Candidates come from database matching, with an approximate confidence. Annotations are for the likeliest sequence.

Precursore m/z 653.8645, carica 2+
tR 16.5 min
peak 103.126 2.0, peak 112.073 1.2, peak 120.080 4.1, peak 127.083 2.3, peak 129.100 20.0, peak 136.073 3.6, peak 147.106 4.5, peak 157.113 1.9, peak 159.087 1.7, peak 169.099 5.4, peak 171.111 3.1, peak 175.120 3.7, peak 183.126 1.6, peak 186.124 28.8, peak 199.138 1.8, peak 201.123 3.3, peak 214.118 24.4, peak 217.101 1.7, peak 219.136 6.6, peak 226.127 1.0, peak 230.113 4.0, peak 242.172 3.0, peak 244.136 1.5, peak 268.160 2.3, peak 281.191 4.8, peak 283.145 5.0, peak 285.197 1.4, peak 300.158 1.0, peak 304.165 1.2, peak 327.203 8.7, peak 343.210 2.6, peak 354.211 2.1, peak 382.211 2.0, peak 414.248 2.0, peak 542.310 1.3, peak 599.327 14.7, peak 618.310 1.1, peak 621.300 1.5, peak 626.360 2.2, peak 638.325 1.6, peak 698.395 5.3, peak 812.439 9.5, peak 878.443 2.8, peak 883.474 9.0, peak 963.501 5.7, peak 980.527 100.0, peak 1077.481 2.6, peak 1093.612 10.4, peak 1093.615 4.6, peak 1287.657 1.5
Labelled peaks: y1 = 175.12, y3 = 343.21, y4 = 414.25, y5 = 542.31, y6 = 599.33, y7 = 698.40, y8 = 812.44, y9 = 883.47, y10 = 980.53, y11 = 1093.61, b2 = 214.12, b3 = 327.20, y10-NH3 = 963.50, a2 = 186.12, internal-PA = 169.10, internal-PANV = 382.21
Peptide call: NVLPANVGQAPAR, 99%
PTMs: none; Chemical formula: C56H95N19O17; Mass error: -0.7 ppm; Share of listed intensity explained: 69%; Bond coverage: 10 of 12; Cleavage: one end was not made by the enzyme

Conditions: Proteins were proteolysed with trypsin.